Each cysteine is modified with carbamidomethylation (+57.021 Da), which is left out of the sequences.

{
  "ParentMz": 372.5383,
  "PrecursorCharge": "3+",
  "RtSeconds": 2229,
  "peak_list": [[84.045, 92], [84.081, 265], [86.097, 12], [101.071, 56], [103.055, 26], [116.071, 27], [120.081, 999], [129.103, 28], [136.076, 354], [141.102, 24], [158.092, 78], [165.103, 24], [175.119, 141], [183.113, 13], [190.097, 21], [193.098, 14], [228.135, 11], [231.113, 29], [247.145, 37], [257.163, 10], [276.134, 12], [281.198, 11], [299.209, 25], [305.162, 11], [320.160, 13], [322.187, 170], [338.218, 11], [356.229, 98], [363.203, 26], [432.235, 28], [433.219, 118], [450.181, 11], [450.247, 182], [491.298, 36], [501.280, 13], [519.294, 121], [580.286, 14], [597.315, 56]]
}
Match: KAVGYFQFR (confident, 99%)
Modifications: none
Chemical formula: C54H78N14O12
Calculated monoisotopic mass: 1114.5924 Da
Error: +0.6 ppm
Explained intensity: 92%
Bonds covered: 6 of 8
Observed mass: 1114.593 Da
Marked peaks: 120.081 = Imm-F | 136.076 = Imm-Y | 84.081 = Imm-K-NH3 | 450.247 = y3 | 322.187 = y2 | 175.119 = y1 | 519.294 = b5 | 433.219 = y3-NH3 | 356.229 = b4 | 84.045 = Imm-Q-NH3 | 158.092 = y1-NH3 | 597.315 = y4 | 101.071 = Imm-Q | 491.298 = a5 | 432.235 = y3-H2O | 299.209 = b3 | 141.102 = b3-H2O++ | 580.286 = y4-NH3 | 501.280 = b5-H2O | 320.160 = int(VGY) | 183.113 = b2-NH3 | 276.134 = int(FQ) | 281.198 = b3-H2O | 228.135 = int(AVG) | 338.218 = b4-H2O | 305.162 = y2-NH3

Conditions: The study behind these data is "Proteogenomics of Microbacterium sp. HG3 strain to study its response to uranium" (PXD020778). The biological source of the sample is Microbacterium sp. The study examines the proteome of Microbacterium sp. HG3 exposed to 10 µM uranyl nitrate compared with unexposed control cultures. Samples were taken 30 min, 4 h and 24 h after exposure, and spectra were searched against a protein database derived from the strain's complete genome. The sample: strain: HG3. Digestion: trypsin. Instrument for these spectra: Q Exactive HF.